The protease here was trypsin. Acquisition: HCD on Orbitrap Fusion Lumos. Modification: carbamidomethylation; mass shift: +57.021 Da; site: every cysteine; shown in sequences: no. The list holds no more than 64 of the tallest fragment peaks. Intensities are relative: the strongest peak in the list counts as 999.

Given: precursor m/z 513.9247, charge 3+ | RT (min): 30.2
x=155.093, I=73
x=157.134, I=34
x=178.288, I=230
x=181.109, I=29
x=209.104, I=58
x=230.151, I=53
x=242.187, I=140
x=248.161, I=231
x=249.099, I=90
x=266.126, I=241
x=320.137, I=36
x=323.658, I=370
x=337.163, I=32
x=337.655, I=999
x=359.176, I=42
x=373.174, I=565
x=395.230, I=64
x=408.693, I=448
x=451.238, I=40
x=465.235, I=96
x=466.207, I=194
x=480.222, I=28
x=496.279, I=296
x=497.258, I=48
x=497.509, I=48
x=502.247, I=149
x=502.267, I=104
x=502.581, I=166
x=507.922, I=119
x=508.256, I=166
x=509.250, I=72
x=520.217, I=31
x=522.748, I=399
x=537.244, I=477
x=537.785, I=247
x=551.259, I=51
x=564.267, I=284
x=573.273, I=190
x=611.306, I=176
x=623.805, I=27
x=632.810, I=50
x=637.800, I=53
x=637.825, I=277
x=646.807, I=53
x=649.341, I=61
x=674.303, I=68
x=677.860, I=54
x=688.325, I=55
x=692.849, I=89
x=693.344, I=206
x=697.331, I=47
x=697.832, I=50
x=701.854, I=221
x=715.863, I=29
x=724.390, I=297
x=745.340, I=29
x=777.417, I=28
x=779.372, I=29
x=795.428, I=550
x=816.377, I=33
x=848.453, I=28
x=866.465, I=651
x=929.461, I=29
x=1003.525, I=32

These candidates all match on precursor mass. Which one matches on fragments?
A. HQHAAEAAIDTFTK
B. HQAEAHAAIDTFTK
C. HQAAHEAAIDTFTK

B, peptide HQAEAHAAIDTFTK. The matched b and y ions number 22 for A, 28 for B and 23 for C.

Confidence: 99%
Fragment assignments:
248.161	y2
395.230	y3
496.279	y4
611.306	y5
724.390	y6
795.428	y7
866.465	y8
1003.525	y9
502.267	y9++
537.785	y10++
637.825	y12++
701.854	y13++
266.126	b2
337.163	b3
466.207	b4
537.244	b5
674.303	b6
337.655	b6++
745.340	b7
373.174	b7++
816.377	b8
408.693	b8++
929.461	b9
465.235	b9++
522.748	b10++
573.273	b11++
646.807	b12++
697.331	b13++
230.151	y2-H2O
777.417	y7-H2O
848.453	y8-H2O
692.849	y13-H2O++
693.344	y13-NH3++
249.099	b2-NH3
320.137	b3-NH3
520.217	b5-NH3
564.267	b11-H2O++
637.800	b12-H2O++
688.325	b13-H2O++
509.250	a5
507.922	p-H2O+++
181.109	int. AH-CO
209.104	int. AH
508.256	p-H2O+++ 13C
697.832	b13++ 13C